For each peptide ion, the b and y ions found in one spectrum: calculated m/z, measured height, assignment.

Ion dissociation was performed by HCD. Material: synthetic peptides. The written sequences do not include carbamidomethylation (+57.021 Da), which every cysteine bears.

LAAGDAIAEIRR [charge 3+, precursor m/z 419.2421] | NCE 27
175.119	4	y1
185.128	13	b2
379.238	1	y6 2+
414.756	16	y7 2+
444.304	2	y3
472.270	4	y8 2+
500.780	19	y9 2+
536.299	100	y10 2+
571.817	70	y11 2+
644.384	3	y5

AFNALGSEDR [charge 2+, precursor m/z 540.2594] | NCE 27
175.119	4	y1
219.113	18	b2
290.146	4	y2
333.156	28	b3
404.193	28	b4
419.188	3	y3
431.207	3	y8 2+
504.741	2	y9 2+
506.221	10	y4
517.277	6	b5
563.242	100	y5
676.326	53	y6
747.363	25	y7
861.406	40	y8

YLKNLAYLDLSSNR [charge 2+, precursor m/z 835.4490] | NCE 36
175.119	18	y1
277.155	11	b2
289.162	3	y2
376.194	5	y3
405.250	4	b3
463.226	22	y4
484.246	1	y8 2+
519.293	24	b4
576.310	100	y5
632.377	8	b5
691.337	30	y6
697.375	7	y12 2+
703.414	6	b6
804.421	37	y7
967.484	74	y8
1038.521	88	y9
1151.605	49	y10
1265.648	62	y11
1393.743	10	y12

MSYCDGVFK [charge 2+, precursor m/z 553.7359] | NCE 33
147.113	22	y1
219.080	34	b2
294.181	39	y2
363.168	3	y6 2+
382.143	2	b3
393.250	5	y3
444.700	16	y7 2+
450.271	36	y4
488.216	2	y8 2+
565.298	30	y5
725.329	67	y6
888.392	75	y7
975.424	100	y8

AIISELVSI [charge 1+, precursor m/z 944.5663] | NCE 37
132.102	2	y1
185.128	100	b2
219.134	14	y2
298.213	54	b3
318.202	2	y3
385.245	24	b4
514.287	49	b5
627.371	6	b6

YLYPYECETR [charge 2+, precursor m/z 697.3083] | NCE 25
276.167	2	y2
277.155	50	b2
429.177	2	y6 2+
440.218	10	b3
477.703	38	y7 2+
559.235	66	y8 2+
565.240	3	y4
694.282	4	y5
857.346	7	y6
954.399	100	y7
1117.462	28	y8
1118.450	4	b8
1230.546	2	y9

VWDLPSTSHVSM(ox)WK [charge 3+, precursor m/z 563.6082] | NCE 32
147.113	21	y1
286.155	14	b2
333.192	4	y2
401.182	15	b3
402.197	2	y6 2+
480.228	2	y3
496.237	4	y8 2+
539.753	11	y9 2+
567.260	10	y4
588.279	100	y10 2+
644.821	15	y11 2+
666.328	5	y5
702.335	18	y12 2+
795.375	7	y13 2+
803.387	6	y6
890.419	8	y7
991.467	5	y8
1078.499	11	y9
1175.551	20	y10

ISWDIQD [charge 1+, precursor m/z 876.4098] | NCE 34
134.045	3	y1
201.123	42	b2
262.103	30	y2
375.187	10	y3
387.203	7	b3
502.230	100	b4
615.314	6	b5
676.294	3	y5

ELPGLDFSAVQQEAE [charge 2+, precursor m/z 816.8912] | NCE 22
148.060	38	y1
219.098	88	y2
243.134	18	b2
340.187	2	b3
348.140	25	y3
397.208	6	b4
476.199	48	y4
510.292	32	b5
604.257	79	y5
625.319	12	b6
703.326	29	y6
772.388	40	b7
774.363	17	y7
859.420	23	b8
861.395	23	y8
930.457	37	b9
1008.463	10	y9
1029.525	100	b10
1123.490	10	y10
1157.584	48	b11
1285.642	21	b12
1390.649	9	y13
1414.685	32	b13
1485.722	6	b14

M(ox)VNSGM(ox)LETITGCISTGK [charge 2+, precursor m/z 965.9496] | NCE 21
204.134	17	y2
247.111	17	b2
392.214	50	y4
652.243	17	b6
722.350	50	y7
765.327	17	b7
823.398	100	y8
842.898	50	y16 2+
894.370	33	b8
936.482	33	y9
1037.530	50	y10
1108.501	33	b10
1166.572	50	y11
1279.656	33	y12
1483.713	33	y14
1570.745	17	y15

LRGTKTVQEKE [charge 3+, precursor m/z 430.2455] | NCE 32
148.060	53	y1
267.132	3	y4 2+
270.192	12	b2
276.155	38	y2
278.682	6	b5 2+
316.666	5	y5 2+
327.214	5	b3
329.206	31	b6 2+
378.740	11	b7 2+
405.198	21	y3
428.262	32	b4
442.769	8	b8 2+
507.291	11	b9 2+
533.257	31	y4
556.357	100	b5
571.338	18	b10 2+
632.325	26	y5
657.404	14	b6
733.373	12	y6
756.473	11	b7
884.531	9	b8
1013.574	8	b9

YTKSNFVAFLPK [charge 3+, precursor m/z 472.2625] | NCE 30
147.113	8	y1
244.166	100	y2
265.118	4	b2
357.250	17	y3
371.182	1	b6 2+
504.318	15	y4
575.355	62	y5
575.835	4	y10 2+
594.288	10	b5
626.358	5	y11 2+
674.424	13	y6
741.357	37	b6
840.425	1	b7
911.462	2	b8
1022.567	4	y9